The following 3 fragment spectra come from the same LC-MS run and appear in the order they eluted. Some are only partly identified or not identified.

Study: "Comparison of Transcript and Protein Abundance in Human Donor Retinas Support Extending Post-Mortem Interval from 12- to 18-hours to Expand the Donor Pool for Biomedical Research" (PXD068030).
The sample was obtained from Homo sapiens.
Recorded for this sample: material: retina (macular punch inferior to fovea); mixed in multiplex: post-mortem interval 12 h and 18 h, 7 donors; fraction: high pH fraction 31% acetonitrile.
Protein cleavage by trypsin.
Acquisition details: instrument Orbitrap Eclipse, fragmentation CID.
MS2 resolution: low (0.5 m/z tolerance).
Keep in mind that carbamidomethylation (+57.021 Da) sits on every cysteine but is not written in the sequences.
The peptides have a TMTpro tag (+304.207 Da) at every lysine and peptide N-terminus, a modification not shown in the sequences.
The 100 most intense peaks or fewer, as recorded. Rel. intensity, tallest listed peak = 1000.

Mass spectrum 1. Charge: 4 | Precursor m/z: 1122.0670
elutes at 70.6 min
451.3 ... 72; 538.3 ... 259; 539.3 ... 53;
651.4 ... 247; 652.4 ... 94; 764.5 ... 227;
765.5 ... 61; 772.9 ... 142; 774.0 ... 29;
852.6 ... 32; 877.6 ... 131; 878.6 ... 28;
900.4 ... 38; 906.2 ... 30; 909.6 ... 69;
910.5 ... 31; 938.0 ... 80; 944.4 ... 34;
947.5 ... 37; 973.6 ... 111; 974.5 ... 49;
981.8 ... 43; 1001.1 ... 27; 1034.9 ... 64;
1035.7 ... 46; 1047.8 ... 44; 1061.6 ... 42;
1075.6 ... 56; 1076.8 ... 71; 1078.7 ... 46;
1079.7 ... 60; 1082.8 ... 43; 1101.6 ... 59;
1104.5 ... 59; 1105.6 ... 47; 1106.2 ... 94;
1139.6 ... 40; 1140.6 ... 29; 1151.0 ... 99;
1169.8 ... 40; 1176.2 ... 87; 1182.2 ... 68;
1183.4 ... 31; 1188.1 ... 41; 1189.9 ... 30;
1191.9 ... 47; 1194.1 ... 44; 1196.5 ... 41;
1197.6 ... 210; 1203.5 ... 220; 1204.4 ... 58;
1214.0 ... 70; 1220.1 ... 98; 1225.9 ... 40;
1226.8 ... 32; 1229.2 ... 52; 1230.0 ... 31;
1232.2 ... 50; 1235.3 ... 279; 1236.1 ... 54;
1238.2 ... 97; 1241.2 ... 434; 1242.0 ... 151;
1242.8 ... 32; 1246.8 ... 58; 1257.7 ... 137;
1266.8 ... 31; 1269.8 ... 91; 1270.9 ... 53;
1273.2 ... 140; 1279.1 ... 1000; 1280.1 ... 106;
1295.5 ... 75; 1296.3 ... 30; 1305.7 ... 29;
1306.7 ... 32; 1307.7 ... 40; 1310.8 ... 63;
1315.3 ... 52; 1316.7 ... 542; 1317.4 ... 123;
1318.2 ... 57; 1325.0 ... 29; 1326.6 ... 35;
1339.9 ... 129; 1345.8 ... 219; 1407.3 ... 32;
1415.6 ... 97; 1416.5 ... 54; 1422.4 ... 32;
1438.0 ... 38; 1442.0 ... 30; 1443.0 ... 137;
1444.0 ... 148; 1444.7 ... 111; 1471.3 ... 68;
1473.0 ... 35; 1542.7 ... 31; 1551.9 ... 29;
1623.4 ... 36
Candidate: KECENCDCLQGFQLTHSLGGGTGSGM[Oxidation]GTLLISK as its M+1 isotope [65%]; or KECENCDCLQGFQ[Deamidated]LTHSLGGGTGSGM[Oxidation]GTLLISK [15%]
Fragment annotation for the first candidate:
y1: 451.3
y2: 538.3
y2 M+1: 539.3
y3: 651.4
y3 M+1: 652.4
y4: 764.5
y4 M+1: 765.5
b7 2+: 772.9
y5: 877.6
y5 M+1: 878.6
b10 2+: 973.6
b28 3+: 1203.5
b29 3+: 1241.2
b5: 1269.8
b5 M+1: 1270.9
b30 3+: 1279.1
b16 2+: 1315.3
b31 3+: 1316.7
b18 2+: 1415.6
b19 2+: 1444.0
b24 2+: 1623.4

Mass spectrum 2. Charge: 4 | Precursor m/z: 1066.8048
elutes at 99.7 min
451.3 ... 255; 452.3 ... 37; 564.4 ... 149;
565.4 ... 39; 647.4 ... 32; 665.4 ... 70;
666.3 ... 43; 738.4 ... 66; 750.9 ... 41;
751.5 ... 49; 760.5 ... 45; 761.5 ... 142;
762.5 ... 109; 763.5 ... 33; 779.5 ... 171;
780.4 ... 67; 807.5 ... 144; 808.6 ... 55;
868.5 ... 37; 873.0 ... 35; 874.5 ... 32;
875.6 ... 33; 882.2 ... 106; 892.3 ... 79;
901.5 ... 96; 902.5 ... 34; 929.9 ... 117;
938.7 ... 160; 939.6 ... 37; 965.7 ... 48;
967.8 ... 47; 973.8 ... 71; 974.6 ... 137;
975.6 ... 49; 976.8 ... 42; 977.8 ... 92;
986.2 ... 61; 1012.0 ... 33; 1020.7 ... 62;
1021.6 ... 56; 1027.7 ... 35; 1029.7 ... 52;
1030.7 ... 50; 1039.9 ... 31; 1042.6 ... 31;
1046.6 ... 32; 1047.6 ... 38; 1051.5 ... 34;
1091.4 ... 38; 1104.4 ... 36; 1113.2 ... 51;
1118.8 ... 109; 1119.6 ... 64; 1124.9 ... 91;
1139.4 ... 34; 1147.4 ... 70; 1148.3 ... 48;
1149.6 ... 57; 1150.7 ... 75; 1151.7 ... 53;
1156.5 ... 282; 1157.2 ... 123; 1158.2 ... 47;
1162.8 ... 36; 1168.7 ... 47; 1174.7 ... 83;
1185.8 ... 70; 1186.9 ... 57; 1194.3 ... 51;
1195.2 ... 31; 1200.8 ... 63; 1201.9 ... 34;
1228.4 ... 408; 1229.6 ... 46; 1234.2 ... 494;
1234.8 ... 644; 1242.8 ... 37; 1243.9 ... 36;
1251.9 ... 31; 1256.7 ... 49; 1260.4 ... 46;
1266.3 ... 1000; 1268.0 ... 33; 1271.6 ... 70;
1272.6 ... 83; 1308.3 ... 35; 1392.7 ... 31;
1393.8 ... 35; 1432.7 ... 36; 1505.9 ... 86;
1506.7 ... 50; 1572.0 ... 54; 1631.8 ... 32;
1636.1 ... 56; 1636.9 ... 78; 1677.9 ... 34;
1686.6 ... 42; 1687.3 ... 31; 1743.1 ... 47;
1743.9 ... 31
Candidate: LLQDSLGGNSQTIMIACVSPSDRDFMETLNTLK as its M+1 isotope [90%]
Order not fixed by the main ion series: L1-L6, G7-I13, A16-F25, M26-L29
Fragment annotation:
y1: 451.3
y1 M+1: 452.3
y2: 564.4
y2 M+1: 565.4
y3-H2O: 647.4
y3: 665.4
y4-H2O: 761.5
y4: 779.5
y4 M+1: 780.4
y5-NH3: 875.6
b14 2+: 882.2
b15 2+: 938.7
b6: 974.6
a9: 1174.7
b10-H2O: 1271.6
b10-NH3: 1272.6
b25 2+: 1505.9
b13: 1631.8

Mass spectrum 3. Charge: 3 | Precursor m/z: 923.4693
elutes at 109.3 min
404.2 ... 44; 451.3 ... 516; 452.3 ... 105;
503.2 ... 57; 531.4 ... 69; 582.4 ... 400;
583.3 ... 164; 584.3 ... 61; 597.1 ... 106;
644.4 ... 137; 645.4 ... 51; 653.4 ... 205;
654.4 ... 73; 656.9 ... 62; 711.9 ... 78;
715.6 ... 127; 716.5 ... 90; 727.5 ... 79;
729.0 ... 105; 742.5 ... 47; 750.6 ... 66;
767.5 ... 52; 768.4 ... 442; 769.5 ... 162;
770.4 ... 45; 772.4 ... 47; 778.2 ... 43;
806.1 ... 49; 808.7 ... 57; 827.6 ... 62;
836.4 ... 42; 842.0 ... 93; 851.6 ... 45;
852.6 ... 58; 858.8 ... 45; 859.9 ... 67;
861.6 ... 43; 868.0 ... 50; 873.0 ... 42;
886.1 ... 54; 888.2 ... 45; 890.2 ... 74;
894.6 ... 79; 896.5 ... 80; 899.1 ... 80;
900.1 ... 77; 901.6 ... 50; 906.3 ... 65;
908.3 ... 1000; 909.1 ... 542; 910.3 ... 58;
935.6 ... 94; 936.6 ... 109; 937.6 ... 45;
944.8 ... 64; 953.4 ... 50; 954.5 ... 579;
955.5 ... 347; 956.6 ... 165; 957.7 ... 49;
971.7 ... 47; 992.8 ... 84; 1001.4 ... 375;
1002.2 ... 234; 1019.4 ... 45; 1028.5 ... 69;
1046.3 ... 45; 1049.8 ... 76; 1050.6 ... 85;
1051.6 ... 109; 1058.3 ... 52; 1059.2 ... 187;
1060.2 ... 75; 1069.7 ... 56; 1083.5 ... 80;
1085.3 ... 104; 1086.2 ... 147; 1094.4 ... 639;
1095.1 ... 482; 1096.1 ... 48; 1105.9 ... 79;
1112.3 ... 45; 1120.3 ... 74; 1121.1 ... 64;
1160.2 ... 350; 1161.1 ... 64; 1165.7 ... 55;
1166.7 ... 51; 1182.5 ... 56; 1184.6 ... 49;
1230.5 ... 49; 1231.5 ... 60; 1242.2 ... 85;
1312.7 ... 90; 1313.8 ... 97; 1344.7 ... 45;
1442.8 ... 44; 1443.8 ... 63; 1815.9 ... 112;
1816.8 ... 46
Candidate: LLLAGYDDFNCN[Deamidated]IWDAMK [70%]; or LLLAGYDDFN[Deamidated]CNIWDAMK [25%]
The doubt is over which residue is modified.
Fragment annotation for the first candidate:
y1: 451.3
y1 M+1: 452.3
b2: 531.4
y2: 582.4
y2 M+1: 583.3
b3: 644.4
b3 M+1: 645.4
y3: 653.4
y3 M+1: 654.4
b9 2+: 656.9
b4: 715.6
y9 2+: 729.0
y4: 768.4
y4 M+1: 769.5
y11 2+: 859.9
b13 2+: 908.3
b6: 935.6
y5: 954.5
y5 M+1: 955.5
b14 2+: 1001.4
b7: 1050.6
b16-H2O 2+: 1085.3
b16 2+: 1094.4
b8: 1165.7
b8 M+1: 1166.7
y7: 1182.5
b9: 1312.7